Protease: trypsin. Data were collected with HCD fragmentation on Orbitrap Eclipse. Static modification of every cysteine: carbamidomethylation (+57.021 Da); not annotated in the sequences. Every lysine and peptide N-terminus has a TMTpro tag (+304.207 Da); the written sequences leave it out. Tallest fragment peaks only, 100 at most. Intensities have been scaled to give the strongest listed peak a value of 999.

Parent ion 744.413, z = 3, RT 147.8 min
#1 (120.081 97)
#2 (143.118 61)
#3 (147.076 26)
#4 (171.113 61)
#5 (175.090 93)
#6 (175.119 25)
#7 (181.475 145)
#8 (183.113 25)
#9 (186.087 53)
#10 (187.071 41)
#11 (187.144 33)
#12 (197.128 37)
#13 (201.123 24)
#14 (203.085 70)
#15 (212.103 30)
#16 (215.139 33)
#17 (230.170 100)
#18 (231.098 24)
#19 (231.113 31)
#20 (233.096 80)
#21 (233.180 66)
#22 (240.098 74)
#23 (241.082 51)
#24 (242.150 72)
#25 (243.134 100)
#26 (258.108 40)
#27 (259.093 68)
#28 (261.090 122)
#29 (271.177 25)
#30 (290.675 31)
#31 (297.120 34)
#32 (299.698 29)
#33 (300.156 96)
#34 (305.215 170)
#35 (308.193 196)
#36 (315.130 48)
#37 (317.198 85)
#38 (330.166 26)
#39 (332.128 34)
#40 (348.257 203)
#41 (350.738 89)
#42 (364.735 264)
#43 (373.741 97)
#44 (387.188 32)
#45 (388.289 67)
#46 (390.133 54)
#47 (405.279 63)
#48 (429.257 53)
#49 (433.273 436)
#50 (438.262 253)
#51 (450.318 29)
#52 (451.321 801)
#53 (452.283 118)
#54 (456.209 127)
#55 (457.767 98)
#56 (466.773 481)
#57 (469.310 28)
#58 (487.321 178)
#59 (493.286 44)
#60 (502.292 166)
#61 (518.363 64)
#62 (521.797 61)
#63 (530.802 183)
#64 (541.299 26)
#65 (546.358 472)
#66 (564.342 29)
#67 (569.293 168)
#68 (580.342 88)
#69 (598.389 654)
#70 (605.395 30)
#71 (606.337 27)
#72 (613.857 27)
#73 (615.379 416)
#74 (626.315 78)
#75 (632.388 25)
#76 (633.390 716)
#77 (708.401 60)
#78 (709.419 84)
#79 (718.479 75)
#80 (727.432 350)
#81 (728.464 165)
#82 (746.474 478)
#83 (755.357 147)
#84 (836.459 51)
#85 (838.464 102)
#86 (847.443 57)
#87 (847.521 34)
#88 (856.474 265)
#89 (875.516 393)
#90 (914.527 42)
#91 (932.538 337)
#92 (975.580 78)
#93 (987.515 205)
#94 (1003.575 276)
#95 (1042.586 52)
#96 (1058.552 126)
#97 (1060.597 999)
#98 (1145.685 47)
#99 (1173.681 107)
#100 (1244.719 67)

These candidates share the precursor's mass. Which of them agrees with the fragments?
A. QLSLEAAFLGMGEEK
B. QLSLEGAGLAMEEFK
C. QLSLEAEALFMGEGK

The answer is B.

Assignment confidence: confident
Assignments:
immonium F: 120.081
int(GL-CO): 143.118
int(GL): 171.113
int(AM-CO): 175.090
int(LS-H2O): 183.113
int(GAG): 186.087
int(EG): 187.071
int(LS): 201.123
int(AM): 203.085
int(LE-CO): 215.139
int(EE-CO): 231.098
int(ME-CO): 233.096
int(EGA-H2O): 240.098
int(EE-H2O): 241.082
int(AGL): 242.150
int(LE): 243.134
int(EGA): 258.108
int(EE): 259.093
int(ME): 261.090
y(2)++: 299.698
int(LEG): 300.156
tag ion: 305.215
int(EGAG): 315.130
int(SLE): 330.166
int(AME): 332.128
int(SLEG): 387.188
int(MEE): 390.133
a(1): 405.279
b(1): 433.273
y(1): 451.321
a(2): 518.363
b(2): 546.358
y(2): 598.389
a(3): 605.395
b(3)-H2O: 615.379
b(3): 633.390
y(3)-H2O: 709.419
a(4): 718.479
y(3): 727.432
b(4)-H2O: 728.464
b(4): 746.474
y(4)-H2O: 838.464
a(5): 847.521
y(4): 856.474
b(5): 875.516
b(6)-H2O: 914.527
b(6): 932.538
a(7): 975.580
y(5): 987.515
b(7): 1003.575
b(8)-H2O: 1042.586
y(6): 1058.552
b(8): 1060.597
a(9): 1145.685
b(9): 1173.681
b(10): 1244.719